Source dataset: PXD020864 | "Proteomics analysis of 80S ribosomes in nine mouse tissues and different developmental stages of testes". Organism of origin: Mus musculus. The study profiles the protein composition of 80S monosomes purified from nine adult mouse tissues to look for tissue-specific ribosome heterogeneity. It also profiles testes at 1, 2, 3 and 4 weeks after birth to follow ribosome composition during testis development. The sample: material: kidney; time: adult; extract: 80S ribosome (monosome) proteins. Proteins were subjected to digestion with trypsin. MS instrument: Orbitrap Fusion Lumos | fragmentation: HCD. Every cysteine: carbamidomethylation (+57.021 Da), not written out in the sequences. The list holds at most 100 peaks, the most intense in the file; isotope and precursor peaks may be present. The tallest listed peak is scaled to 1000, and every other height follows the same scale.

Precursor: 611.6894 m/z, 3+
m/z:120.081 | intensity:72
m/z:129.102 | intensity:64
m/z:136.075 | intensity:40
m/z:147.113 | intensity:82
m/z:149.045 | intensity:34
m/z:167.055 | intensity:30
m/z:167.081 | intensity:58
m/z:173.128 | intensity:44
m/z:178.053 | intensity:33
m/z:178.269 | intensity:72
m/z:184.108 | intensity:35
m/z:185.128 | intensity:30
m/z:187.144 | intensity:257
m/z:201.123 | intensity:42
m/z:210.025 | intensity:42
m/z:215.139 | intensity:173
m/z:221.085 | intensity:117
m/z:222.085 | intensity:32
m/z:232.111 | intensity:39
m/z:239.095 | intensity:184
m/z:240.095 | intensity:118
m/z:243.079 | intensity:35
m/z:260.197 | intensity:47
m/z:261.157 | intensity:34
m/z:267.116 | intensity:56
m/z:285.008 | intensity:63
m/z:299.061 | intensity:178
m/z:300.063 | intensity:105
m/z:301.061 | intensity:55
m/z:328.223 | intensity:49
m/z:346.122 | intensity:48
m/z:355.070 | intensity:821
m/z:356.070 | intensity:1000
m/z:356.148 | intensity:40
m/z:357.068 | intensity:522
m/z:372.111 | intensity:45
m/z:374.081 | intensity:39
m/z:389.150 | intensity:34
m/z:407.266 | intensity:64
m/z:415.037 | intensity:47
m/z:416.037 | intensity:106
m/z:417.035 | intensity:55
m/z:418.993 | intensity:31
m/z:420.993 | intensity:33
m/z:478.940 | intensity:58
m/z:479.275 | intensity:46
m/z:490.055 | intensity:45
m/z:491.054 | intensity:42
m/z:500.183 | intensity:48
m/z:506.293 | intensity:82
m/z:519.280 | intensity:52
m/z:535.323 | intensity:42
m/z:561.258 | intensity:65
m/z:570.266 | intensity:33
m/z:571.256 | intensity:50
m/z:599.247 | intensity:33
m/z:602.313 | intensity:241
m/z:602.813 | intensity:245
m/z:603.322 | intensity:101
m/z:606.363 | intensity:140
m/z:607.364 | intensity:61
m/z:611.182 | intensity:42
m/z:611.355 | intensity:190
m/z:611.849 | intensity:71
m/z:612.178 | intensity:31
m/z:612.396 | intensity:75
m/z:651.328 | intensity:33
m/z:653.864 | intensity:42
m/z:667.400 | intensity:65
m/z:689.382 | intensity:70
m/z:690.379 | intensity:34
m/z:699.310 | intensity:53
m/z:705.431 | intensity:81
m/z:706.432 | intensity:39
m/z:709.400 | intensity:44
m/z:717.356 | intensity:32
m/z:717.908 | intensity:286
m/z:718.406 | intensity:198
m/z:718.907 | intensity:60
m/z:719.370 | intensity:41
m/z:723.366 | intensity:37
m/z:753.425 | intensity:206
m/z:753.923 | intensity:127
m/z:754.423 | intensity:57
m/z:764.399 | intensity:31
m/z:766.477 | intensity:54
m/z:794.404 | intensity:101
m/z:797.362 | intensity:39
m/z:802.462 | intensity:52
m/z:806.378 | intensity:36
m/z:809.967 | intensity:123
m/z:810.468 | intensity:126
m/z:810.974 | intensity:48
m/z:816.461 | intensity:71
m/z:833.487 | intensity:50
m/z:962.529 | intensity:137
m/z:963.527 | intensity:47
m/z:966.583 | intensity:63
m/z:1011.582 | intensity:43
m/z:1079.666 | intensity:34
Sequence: TLIAPEELSLVHNLRK
Assignment confidence: 99%
Modifications: none; Molecular formula: C82H141N23O24; Explained intensity: 21%; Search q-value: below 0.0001; Protein match: Small ribosomal subunit protein mS29 (Dap3, Q9ER88); Location: 273-288; Observed mass: 1832.046 Da; Order not shown by the fragments: T1-L2, P5-E7, S9-V11, H12-R15
Peak assignments: {"147.113": "y_1", "667.400": "y_5", "966.583": "y_8", "1079.666": "y_9", "717.908": "y_12^2", "753.425": "y_13^2", "809.967": "y_14^2", "215.139": "b_2", "328.223": "b_3", "129.102": "y_1-H2O", "187.144": "a_2", "718.406": "y_12^2 13C", "718.907": "y_12^2 13C2", "753.923": "y_13^2 13C", "754.423": "y_13^2 13C2", "810.468": "y_14^2 13C", "810.974": "y_14^2 13C2"}
Probably mixed in: QMEQVAQFLK (2+), giving y_2 260.197, b_3 389.150, y_3 407.266, y_4 535.323, y_5 606.363, y_6 705.431, y_7 833.487, y_8 962.529